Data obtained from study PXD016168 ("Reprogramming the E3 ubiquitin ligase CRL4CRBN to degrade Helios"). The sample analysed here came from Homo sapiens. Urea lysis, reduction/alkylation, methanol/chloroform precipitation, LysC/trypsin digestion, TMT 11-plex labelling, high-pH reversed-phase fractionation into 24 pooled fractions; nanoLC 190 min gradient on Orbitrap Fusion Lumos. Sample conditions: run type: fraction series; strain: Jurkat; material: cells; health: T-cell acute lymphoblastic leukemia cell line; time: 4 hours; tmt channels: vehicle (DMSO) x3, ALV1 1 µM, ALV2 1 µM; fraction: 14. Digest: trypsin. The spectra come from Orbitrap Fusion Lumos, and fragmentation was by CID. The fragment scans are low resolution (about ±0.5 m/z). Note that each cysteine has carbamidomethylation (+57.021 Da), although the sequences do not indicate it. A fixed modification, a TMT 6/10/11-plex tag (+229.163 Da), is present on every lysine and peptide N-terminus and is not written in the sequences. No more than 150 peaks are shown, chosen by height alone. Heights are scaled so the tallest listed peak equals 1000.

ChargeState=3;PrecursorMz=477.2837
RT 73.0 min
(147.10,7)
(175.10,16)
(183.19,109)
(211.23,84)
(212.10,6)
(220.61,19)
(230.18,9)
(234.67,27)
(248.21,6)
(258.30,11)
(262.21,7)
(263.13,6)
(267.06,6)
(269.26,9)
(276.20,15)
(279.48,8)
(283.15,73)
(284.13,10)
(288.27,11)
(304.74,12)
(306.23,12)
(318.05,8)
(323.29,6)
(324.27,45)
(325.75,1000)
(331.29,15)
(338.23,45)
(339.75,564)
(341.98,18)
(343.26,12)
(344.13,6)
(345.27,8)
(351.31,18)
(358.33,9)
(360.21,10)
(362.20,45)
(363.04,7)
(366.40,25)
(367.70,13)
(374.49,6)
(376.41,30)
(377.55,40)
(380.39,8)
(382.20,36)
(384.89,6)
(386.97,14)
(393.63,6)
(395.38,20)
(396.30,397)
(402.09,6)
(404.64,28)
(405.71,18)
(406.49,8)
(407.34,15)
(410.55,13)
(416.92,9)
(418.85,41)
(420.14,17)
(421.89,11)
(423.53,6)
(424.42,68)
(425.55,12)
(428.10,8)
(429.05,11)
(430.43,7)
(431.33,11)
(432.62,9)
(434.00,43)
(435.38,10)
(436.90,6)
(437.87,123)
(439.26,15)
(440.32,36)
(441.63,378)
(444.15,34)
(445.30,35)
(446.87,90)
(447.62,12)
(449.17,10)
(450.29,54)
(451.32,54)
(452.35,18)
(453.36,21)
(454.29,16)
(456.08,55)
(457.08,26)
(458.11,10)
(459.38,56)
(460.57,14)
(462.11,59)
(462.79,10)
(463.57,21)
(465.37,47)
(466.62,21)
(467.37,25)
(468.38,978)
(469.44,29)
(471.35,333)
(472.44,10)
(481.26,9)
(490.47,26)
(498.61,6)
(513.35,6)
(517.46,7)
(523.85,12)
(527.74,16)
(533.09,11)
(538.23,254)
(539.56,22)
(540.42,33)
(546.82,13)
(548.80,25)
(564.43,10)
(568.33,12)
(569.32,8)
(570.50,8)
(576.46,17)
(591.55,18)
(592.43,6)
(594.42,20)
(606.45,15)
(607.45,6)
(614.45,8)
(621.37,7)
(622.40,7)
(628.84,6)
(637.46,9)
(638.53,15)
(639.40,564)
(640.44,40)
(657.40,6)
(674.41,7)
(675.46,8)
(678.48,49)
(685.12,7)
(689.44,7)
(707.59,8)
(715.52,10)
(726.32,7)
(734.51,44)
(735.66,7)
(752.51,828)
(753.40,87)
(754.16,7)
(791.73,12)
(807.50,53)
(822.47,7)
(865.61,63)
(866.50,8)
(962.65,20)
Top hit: THPLLTSLYR [0.99]
Modified residues: only the fixed ones | Chemical formula: C63[13C]4H109N16[15N]O17 | Monoisotopic mass: 1428.8292 Da | Taxon: Homo sapiens
Annotation: b2++ 234.67, y2+ 338.23, b4++ 339.75, b5++ 396.30, b6-H2O++ 437.87, a2+ 440.32, b6++ 446.87, b2-H2O+ 450.29, b2+ 468.38, b2+ M+1 469.44, parent-H2O+++ 471.35, b7++ 490.47, y4+ or b8-H2O++ 538.23, y5+ 639.40, y5+ M+1 640.44, b4+ 678.48, y6-H2O+ 734.51, y6-H2O+ M+1 735.66, y6+ 752.51, y6+ M+1 753.40, y7+ 865.61, y7+ M+1 866.50